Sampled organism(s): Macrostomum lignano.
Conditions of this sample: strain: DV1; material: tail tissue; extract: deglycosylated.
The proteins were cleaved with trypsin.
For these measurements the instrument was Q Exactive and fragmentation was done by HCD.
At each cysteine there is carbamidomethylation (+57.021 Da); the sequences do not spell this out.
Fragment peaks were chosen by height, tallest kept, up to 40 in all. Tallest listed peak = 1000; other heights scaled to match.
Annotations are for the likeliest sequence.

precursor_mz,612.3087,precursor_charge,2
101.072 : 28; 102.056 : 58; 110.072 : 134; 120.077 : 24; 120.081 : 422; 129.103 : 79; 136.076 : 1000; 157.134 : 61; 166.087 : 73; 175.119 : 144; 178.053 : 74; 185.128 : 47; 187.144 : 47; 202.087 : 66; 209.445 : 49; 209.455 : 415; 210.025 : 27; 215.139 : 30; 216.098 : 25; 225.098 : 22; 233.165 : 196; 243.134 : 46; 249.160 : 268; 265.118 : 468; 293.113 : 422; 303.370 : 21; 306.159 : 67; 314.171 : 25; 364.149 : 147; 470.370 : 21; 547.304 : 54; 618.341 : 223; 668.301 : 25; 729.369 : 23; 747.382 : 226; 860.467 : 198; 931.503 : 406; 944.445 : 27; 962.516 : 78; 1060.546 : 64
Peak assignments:
y1 175.119
y2 306.159
y4 547.304
y5 618.341
y6 747.382
y7 860.467
y8 931.503
y9 1060.546
b2 293.113
b3 364.149
y6-H2O 729.369
a2 265.118
AL-CO internal 157.134
AL internal 185.128
LE-CO internal 215.139
LE internal 243.134
EAL internal 314.171
imm Q 101.072
imm E 102.056
imm Y 136.076
Candidate sequences:
1. YEALEAQLMR | near certain
Chemical formula: C53H86N14O17S; Monoisotopic mass: 1222.6016 Da; Precursor error: +1.0 ppm; Matched intensity: 64%; Bond coverage: 8 of 9; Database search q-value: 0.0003; Observed mass: 1222.603 Da; Stretches of unproven order: Q7-L8